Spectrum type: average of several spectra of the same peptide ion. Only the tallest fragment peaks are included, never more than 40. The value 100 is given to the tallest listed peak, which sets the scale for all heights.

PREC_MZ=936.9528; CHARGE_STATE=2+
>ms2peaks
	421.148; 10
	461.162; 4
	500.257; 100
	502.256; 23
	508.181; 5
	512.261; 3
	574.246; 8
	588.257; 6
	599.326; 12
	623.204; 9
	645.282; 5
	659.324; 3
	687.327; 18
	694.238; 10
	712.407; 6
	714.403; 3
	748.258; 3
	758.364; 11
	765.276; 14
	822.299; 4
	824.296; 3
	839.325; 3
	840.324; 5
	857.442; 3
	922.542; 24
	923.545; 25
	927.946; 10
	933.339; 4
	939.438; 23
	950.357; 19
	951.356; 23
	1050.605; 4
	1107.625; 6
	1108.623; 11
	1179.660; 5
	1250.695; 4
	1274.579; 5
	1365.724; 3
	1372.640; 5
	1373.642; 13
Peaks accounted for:
500.257,y4
599.326,y5
712.407,y6
922.542,y8
1108.623,y10
1179.660,y11
1250.695,y12
1365.724,y13
421.148,b3
508.181,b4
623.204,b5
694.238,b6
765.276,b7
822.299,b8
951.356,b9
1274.579,b12
1373.642,b13
933.339,b9-18
927.946,prec-18^2
923.545,y8 M+1
Best candidate: C[Carbamidomethyl]PYSDAAGQ[Deamidated]PILVPPMR (confidence 99%)
Molecular formula: C82H129N21O25S2; Monoisotopic mass: 1871.8910 Da; Intensity explained: 65%; Bonds covered: 10 of 16

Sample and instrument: Sample: Zea mays. The method of fragmentation was CID.